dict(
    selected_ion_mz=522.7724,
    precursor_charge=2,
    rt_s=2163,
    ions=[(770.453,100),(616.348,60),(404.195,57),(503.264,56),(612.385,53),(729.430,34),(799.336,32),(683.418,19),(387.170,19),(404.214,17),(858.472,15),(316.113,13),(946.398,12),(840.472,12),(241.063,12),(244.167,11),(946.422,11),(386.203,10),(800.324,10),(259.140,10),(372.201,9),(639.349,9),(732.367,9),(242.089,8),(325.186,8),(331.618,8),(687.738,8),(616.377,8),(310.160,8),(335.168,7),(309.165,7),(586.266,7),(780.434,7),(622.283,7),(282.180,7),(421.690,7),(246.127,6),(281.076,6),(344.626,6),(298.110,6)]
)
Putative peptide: GEELLVC[Carbamidomethyl]PK (confidence 99%)
PTMs: carbamidomethylation on C7; Mass error: -1.8 ppm; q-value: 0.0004; Measured neutral mass: 1043.530 Da; Order not fixed by the main ion series: G1-E2, P8-K9
What each peak is: 244.167 is y2; 316.113 is b3; 387.170 is y3-NH3; 404.195 is y3; 503.264 is y4; 616.348 is y5; 729.430 is y6; 840.472 is y7-H2O; 858.472 is y7

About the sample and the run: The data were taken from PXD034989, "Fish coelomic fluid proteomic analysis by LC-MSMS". Cleavage enzyme: trypsin. Tandem mass spectra were obtained on timsTOF Pro.